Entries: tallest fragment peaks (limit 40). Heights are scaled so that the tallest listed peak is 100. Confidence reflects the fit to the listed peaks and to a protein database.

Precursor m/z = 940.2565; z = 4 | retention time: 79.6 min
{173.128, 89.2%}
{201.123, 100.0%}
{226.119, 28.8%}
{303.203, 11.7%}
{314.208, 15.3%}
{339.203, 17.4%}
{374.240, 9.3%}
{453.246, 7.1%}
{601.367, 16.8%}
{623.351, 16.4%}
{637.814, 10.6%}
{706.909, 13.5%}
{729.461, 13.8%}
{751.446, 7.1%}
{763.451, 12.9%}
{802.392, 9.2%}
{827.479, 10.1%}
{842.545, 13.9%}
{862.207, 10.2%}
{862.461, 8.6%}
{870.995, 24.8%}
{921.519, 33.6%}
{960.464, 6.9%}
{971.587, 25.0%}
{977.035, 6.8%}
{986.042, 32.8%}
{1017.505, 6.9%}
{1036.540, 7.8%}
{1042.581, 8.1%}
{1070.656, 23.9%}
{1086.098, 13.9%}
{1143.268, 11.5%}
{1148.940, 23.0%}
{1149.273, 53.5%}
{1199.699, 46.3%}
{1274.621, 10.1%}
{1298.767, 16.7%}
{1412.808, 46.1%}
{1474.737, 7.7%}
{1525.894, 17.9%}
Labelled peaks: 303.203 y(3), 374.240 y(4), 601.367 y(6), 729.461 y(7), 842.545 y(8), 971.587 y(9), 1070.656 y(10), 1199.699 y(11), 1298.767 y(12), 1412.808 y(13), 706.909 y(13)++, 1525.894 y(14), 763.451 y(14)++, 827.479 y(15)++, 870.995 y(16)++, 921.519 y(17)++, 986.042 y(18)++, 1042.581 y(19)++, 1086.098 y(20)++, 1148.940 y(31)+++, 201.123 b(2), 314.208 b(3), 977.035 y(18)-H2O++, 173.128 a(2), 226.119 int PQ, 339.203 int LPQ, 453.246 int PQLN, 623.351 int PQLNGL, 1149.273 y(31)+++ isotope
Peptide call: TVLPQLNGLKC[Carbamidomethyl]TFDSLETSQINVEVELKNLAGVK (firm, 99%)
Mods: carbamidomethylation on C11
Monoisotopic mass: 3756.9972 Da
Share of listed intensity explained: 89%
Cleavages seen: 19 of 33
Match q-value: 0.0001
Residues the ladder does not order: T1-V2, P4-D14, N29-L30, G32-K34

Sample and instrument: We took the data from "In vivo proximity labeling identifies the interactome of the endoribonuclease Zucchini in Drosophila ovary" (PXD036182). In terms of species, the sample is from Drosophila melanogaster. Experimental condition: material: ovary; genotype: transgenic Zucchini-TurboID; treatment: bait: Zucchini-TurboID; extract: streptavidin-enriched biotinylated peptides. The digesting enzyme was trypsin. Fragmentation: HCD; instrument: Orbitrap Eclipse.